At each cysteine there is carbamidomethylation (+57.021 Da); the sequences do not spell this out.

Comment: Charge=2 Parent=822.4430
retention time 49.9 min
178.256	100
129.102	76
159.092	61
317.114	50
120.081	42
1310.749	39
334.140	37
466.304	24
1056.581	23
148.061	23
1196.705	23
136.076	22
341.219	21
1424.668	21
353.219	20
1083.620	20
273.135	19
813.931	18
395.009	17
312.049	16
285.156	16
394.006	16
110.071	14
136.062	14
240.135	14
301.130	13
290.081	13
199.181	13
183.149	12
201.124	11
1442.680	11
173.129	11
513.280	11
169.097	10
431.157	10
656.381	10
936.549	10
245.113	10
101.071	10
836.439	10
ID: (pyro)-QKLLKQVDFLNWE, 0.99
Mods: cyclisation to pyroglutamate on the N-terminus; Calculated mass: 1642.8719 Da; Precursor error: -0.3 ppm; Species: Homo sapiens; Residues the ladder does not order: Q1-K2, K5-D8
Peak annotations: 148.061 = y1; 334.140 = y2; 240.135 = b2; 353.219 = b3; 466.304 = b4; 936.549 = b8; 1083.620 = b9; 1196.705 = b10; 1310.749 = b11; 431.157 = y3-NH3; 813.931 = precursor-NH3^2+; 101.071 = immonium Q; 120.081 = immonium F; 159.092 = immonium W

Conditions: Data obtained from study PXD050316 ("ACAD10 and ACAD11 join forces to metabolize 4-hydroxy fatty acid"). Biological source: Homo sapiens. Conditions of this sample: material: cell lysate affinity pull-down; extract: anti-HA pull-down. Proteins were subjected to digestion with Glu-C. Acquired on Orbitrap Fusion Lumos with HCD.